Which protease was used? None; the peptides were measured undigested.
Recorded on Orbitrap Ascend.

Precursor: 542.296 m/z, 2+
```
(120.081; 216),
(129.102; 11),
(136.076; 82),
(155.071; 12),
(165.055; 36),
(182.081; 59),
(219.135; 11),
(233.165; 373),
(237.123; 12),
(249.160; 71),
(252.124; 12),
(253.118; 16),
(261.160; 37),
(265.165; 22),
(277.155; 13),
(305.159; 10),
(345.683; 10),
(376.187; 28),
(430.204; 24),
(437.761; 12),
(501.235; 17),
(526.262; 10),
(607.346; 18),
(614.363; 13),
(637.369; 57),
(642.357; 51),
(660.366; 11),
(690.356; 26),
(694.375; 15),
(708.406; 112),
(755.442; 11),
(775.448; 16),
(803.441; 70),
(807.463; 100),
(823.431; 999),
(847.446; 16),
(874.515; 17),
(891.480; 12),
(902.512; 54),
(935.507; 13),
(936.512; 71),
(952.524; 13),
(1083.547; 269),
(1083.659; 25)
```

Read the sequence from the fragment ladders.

For precursor m/z 542.296 and charge 2+: neutral mass 1082.577 Da.

Beginning at water plus a proton (19.018), read the y ions from the C-terminus:
y1 182.081: +163.063 = Y
y(n) 637.369: +455.288 = a gap that this step does not resolve
y(n) 708.406: +71.037 = A
y(n) 823.431: +115.025 = D
y(n) 936.512: +113.081 = L/I
Taking the last y ion from MH+ leaves 147.07 = F

In the b series, reading runs from the N-terminus and begins at a proton (1.007):
b2 261.160: +260.153 = a gap consistent with F + L/I
b3 376.187: +115.027 = D
b(n) 690.356: +314.169 = a gap consistent with K + W
b(n) 803.441: +113.085 = L/I
b(n) 902.512: +99.071 = V
Spacing between the final b ion and MH+ minus water: 163.06 = Y

Across the two ladders, b 690.356 to the complement of y 637.369: 243.13 = a gap consistent with D + K, or R + S

These singly charged ions give only part of the sequence: FLDA[243.13 Da]LVY. Leu and Ile weigh the same, so both are written L.

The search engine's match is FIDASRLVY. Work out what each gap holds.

243.13 = SR (calculated 243.133)
The whole peptide comes to 1082.576 Da, against 1082.577 measured.

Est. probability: 0.99
Labelled peaks:
- y7, 823.431
- a2, 233.165
- immonium F, 120.081
- y6, 708.406
- immonium Y, 136.076
- y8, 936.512
- b7, 803.441
- y1, 182.081
- y5, 637.369
- b8, 902.512
- b2, 261.160
- b3, 376.187
- b6, 690.356
- int(DASR), 430.204
- a8, 874.515
- a7, 775.448
- b6^2, 345.683